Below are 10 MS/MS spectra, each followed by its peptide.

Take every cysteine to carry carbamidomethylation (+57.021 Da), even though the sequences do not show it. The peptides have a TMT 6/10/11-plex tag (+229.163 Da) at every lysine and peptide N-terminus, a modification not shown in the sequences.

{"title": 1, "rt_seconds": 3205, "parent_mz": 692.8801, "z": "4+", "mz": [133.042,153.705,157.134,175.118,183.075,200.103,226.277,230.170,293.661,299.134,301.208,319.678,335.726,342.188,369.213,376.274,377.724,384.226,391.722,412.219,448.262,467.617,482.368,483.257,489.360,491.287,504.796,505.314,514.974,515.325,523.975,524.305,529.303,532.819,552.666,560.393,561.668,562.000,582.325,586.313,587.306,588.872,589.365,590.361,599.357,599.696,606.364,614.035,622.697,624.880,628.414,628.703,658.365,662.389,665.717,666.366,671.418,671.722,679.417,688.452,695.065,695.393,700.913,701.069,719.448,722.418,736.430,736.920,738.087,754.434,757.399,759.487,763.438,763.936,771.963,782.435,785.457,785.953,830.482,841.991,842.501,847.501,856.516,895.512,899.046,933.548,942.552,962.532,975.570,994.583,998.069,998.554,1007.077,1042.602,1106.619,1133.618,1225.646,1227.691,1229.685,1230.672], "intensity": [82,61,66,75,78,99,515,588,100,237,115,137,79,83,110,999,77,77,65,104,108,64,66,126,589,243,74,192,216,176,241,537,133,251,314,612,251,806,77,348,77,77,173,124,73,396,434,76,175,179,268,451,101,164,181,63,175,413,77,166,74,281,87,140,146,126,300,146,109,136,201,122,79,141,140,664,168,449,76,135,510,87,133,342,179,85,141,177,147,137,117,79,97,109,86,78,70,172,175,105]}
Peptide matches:
  QGNGPVLVCAPSNIAVDQLTEK (confidence 99%)
Peak annotations:
133.04	Imm-C(cam)
230.17	tag ion
299.13	int(PSN)
376.27	y1+
412.22	int(PSNI)
483.26	int(PSNIA)
505.31	y2+
582.33	int(PSNIAV)
586.31	b4+
606.36	y3+
719.45	y4+
754.43	a6+
782.44	b6+
830.48	y5-NH3+
847.50	y5+
895.51	b7+
962.53	y6+
994.58	b8+
1225.65	b10+
1227.69	y9-H2O+

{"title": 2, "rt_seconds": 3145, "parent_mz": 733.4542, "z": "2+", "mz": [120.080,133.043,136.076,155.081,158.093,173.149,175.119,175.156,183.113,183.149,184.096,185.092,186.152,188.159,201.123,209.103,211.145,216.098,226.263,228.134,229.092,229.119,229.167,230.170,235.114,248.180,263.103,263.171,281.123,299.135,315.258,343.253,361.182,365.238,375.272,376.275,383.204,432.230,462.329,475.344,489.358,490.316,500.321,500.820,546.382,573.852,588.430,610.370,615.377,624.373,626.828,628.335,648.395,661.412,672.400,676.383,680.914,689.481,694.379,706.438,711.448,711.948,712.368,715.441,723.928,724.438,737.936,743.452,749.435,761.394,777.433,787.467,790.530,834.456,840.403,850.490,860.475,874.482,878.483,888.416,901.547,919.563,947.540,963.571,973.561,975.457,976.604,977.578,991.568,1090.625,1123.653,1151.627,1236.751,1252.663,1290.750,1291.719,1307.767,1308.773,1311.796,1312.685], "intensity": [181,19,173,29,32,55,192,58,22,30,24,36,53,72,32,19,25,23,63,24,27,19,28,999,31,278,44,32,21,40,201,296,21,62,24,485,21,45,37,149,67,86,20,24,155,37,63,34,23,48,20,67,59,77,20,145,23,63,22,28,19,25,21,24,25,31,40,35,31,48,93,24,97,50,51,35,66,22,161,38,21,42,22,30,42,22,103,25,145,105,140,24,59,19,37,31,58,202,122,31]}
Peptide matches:
  LFGETTLVK (confidence 99%)
Peak annotations:
120.08	Imm-F
230.17	tag ion
315.26	a1+
343.25	b1+
376.28	y1+
462.33	a2+
475.34	y2+
490.32	b2+
588.43	y3+
648.40	a4+
676.38	b4+
689.48	y4+
724.44	parent-H2O++
749.44	a5+
777.43	b5+
790.53	y5+
850.49	a6+
860.48	b6-H2O+
878.48	b6+
901.55	y6-H2O+
919.56	y6+
963.57	a7+
973.56	b7-H2O+
976.60	y7+
991.57	b7+
1090.63	b8+
1123.65	y8+

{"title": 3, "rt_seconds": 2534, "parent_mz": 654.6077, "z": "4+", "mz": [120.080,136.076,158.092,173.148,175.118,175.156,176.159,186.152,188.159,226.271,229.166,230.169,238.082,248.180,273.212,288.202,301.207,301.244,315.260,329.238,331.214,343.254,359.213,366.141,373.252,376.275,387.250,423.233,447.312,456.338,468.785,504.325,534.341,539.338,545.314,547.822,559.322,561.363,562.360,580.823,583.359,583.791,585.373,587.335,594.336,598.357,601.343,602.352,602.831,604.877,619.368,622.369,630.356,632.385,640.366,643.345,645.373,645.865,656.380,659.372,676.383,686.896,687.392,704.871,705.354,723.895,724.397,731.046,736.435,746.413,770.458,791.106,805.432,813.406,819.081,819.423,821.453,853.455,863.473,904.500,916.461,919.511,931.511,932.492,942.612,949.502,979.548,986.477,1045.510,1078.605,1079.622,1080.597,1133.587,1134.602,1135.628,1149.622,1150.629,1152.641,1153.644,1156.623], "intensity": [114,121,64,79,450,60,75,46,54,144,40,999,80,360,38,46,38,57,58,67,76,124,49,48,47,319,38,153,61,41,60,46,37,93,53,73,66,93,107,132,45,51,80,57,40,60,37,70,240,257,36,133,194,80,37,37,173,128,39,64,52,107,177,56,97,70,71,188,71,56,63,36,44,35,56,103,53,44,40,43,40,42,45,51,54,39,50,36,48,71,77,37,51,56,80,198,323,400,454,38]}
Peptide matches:
  M[+15.9949]AKPEEVLVVENDQGEVVR (confidence 90%)
Peak annotations:
158.09	y1-NH3+
175.12	y1+
230.17	tag ion
373.25	y3+
559.32	y5+
580.82	b6++
630.36	b7++
686.90	b8++
687.39	y6+
736.44	b9++
916.46	y8+
1045.51	y9+

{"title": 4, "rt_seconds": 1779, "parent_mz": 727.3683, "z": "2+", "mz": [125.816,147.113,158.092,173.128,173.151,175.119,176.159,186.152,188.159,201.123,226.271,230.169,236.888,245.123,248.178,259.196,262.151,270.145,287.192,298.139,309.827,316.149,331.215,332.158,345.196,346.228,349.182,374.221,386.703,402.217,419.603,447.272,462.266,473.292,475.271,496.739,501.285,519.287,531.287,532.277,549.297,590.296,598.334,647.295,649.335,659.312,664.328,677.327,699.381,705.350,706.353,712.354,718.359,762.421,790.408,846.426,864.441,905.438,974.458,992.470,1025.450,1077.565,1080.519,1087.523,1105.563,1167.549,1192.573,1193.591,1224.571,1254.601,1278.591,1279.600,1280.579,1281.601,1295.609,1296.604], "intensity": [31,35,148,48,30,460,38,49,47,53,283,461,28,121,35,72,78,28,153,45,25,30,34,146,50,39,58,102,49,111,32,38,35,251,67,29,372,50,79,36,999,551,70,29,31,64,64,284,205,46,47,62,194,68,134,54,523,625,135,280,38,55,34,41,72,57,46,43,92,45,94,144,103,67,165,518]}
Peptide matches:
  GSTDSLDSLSSR (confidence 99%)
Peak annotations:
158.09	y1-NH3+
173.13	int(SL-CO)
175.12	y1+
201.12	int(SL)
230.17	tag ion
245.12	y2-NH3+
259.20	a1+
262.15	y2+
287.19	b1+
298.14	int(DSL-H2O)
316.15	int(DSL)
332.16	y3-NH3+
346.23	a2+
349.18	y3+
374.22	b2+
447.27	a3+
462.27	y4+
475.27	b3+
531.29	y5-H2O+
532.28	y5-NH3+
549.30	y5+
590.30	b4+
647.30	y6-NH3+
649.34	a5+
659.31	b5-H2O+
664.33	y6+
677.33	b5+
718.36	parent-H2O++
762.42	a6+
790.41	b6+
846.43	y8-H2O+
864.44	y8+
905.44	b7+
974.46	b8-H2O+
992.47	b8+
1077.57	a9+
1080.52	y10+
1105.56	b9+
1167.55	y11+
1192.57	b10+

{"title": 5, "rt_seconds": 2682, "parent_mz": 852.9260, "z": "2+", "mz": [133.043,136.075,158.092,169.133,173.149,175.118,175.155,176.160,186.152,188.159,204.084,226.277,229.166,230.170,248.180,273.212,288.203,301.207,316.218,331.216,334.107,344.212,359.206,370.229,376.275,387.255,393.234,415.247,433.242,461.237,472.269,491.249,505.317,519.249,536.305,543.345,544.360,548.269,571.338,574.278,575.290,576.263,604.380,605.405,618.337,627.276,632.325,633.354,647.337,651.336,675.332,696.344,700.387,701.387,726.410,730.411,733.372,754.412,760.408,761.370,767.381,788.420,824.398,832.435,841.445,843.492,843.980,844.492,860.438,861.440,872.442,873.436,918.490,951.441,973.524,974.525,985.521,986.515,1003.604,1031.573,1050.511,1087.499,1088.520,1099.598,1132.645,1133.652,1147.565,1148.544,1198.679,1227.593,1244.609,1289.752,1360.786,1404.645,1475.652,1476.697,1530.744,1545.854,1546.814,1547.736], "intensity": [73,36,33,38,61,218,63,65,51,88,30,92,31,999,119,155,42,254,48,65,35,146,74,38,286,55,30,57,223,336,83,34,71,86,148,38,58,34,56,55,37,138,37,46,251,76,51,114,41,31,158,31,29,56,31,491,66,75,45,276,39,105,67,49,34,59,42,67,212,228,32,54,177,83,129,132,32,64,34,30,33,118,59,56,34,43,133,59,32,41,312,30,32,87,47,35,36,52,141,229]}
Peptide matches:
  ACPPVSMDVCALR (confidence 99%)
Peak annotations:
133.04	Imm-C(cam)
158.09	y1-NH3+
175.12	y1+
230.17	tag ion
273.21	a1+
288.20	y2+
301.21	b1+
334.11	int(SMD)
433.24	a2+
461.24	b2+
574.28	y10++
618.34	y5+
627.28	int(PPVSMD)
733.37	y6+
754.41	b5+
841.45	b6+
951.44	y8+
1050.51	y9+
1087.50	b8+
1147.57	y10+
1227.59	y11-NH3+
1244.61	y11+
1404.65	y12+
1530.74	b12+

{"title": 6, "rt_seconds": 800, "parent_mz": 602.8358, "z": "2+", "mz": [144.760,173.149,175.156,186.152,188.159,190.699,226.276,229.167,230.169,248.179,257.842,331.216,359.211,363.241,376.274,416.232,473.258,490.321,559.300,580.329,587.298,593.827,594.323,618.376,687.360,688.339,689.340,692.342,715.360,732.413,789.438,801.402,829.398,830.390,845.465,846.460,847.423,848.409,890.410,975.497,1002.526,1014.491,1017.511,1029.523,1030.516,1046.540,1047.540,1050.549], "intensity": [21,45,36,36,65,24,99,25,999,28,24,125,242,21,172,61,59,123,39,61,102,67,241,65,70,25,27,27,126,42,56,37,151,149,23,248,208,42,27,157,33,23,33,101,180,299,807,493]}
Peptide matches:
  EGGNQNK (confidence 99%)
Peak annotations:
230.17	tag ion
331.22	a1+
359.21	b1+
376.27	y1+
416.23	b2+
473.26	b3+
490.32	y2+
559.30	a4+
587.30	b4+
593.83	parent-H2O++
594.32	parent-NH3++
618.38	y3+
687.36	a5+
715.36	b5+
732.41	y4+
789.44	y5+
801.40	a6+
829.40	b6+
846.46	y6+

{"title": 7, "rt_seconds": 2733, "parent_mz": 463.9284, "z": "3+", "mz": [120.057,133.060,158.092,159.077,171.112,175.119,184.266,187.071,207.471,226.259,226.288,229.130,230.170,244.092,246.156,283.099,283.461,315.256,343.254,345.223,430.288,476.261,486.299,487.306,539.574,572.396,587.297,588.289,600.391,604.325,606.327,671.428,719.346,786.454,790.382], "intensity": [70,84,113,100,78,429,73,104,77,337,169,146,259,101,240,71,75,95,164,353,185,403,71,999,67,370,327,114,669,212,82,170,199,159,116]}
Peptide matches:
  LSGLADQMVAR (confidence 99%)
Peak annotations:
158.09	y1-NH3+
159.08	int(AD-CO)
171.11	int(GL)
175.12	y1+
187.07	int(AD)
229.13	y2-NH3+
230.17	tag ion
244.09	int(DQ)
246.16	y2+
315.26	a1+
343.25	b1+
345.22	y3+
430.29	b2+
476.26	y4+
487.31	b3+
572.40	a4+
587.30	y5-NH3+
600.39	b4+
604.33	y5+
671.43	b5+
719.35	y6+
786.45	b6+
790.38	y7+

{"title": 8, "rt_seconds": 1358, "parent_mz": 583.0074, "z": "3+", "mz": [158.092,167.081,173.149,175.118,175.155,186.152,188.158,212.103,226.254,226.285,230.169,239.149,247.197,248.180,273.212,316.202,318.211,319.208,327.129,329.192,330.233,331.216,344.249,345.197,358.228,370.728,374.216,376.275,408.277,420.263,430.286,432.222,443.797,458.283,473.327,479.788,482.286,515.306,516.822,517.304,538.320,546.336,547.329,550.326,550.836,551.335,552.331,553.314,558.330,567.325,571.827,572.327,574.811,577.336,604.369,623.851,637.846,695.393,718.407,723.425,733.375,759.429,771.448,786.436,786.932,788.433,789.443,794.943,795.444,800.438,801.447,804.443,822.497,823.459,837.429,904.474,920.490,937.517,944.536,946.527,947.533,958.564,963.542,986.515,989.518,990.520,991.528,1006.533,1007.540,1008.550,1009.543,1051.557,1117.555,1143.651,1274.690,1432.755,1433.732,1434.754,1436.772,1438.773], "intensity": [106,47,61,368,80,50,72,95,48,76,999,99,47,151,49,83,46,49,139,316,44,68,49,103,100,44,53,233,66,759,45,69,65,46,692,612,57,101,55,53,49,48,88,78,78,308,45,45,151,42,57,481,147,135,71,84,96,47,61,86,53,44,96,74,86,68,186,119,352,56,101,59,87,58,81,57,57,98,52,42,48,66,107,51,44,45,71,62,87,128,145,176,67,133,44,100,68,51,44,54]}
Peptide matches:
  QKQDANMPK (confidence 99%)
Peak annotations:
230.17	tag ion
330.23	a1+
358.23	b1+
376.28	y1+
473.33	y2+
479.79	b4++
515.31	b5++
572.33	b6++
577.34	parent-NH3+++
604.37	y3+
637.85	b7++
695.39	y8++
718.41	y4+
789.44	y5+
904.47	y6+
958.56	b4+
1143.65	b6+
1274.69	b7+

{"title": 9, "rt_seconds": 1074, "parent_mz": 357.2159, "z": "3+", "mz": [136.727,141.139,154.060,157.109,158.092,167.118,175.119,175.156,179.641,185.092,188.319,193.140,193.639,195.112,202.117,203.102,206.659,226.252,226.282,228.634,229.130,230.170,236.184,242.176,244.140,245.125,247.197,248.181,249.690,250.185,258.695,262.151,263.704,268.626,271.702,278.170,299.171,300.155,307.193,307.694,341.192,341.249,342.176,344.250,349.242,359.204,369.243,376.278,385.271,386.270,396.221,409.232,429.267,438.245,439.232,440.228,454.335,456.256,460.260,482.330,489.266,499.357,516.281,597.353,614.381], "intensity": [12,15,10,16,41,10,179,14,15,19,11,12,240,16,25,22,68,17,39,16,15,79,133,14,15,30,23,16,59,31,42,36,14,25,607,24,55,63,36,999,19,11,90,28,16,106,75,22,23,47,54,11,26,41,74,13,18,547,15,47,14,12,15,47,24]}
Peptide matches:
  RLDPPSR (confidence 99%)
Peak annotations:
157.11	y1-H2O+
158.09	y1-NH3+
167.12	int(PP-CO)
175.12	y1+
185.09	int(PS)
193.64	b1++
195.11	int(PP)
228.63	y4++
230.17	tag ion
244.14	y2-H2O+
245.13	y2-NH3+
262.15	y2+
307.69	b3++
341.19	y3-H2O+
342.18	y3-NH3+
359.20	y3+
386.27	b1+
438.25	y4-H2O+
439.23	y4-NH3+
456.26	y4+
482.33	b2-NH3+
499.36	b2+
597.35	b3-NH3+
614.38	b3+

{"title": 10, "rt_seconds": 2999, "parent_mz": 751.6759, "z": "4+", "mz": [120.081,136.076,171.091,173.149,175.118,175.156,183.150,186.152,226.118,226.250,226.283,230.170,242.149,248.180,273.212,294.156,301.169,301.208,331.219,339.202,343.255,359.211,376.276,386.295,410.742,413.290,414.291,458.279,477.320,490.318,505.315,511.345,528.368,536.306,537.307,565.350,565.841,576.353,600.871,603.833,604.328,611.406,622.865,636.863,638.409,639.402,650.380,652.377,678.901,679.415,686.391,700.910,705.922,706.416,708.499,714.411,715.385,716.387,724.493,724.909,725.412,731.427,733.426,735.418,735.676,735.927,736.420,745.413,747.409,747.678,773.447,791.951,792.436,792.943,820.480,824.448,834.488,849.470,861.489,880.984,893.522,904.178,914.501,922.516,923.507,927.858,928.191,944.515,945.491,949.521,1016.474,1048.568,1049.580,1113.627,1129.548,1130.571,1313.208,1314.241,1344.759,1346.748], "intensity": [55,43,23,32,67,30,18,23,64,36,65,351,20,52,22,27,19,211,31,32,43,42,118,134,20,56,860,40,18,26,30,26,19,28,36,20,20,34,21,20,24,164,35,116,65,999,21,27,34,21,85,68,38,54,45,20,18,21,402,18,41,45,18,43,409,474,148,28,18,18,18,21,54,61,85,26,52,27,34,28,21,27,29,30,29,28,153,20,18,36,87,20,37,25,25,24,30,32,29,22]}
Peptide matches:
  EVLDKNDM[+15.9949]VELLGPRPFAEK (confidence 90%)
Peak annotations:
120.08	Imm-F
230.17	tag ion
331.22	a1+
359.21	b1+
376.28	y1+
410.74	y5++
458.28	b2+
505.32	y2+
576.35	y3+
636.86	b7++
678.90	y10++
686.39	b4+
735.68	parent-CH4SO++++
735.93	parent-CH4SO++++ isotope
747.41	parent-NH3++++
773.45	y16+++
820.48	y5+
824.45	b10++
849.47	y18+++
880.98	b11++
1113.63	y8-NH3+
1314.24	y19-H2O++

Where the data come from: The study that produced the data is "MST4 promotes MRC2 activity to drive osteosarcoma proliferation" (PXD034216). Biological source: Homo sapiens. Proteolytic enzyme: trypsin. Spectra were acquired by HCD fragmentation; the instrument was Orbitrap Fusion.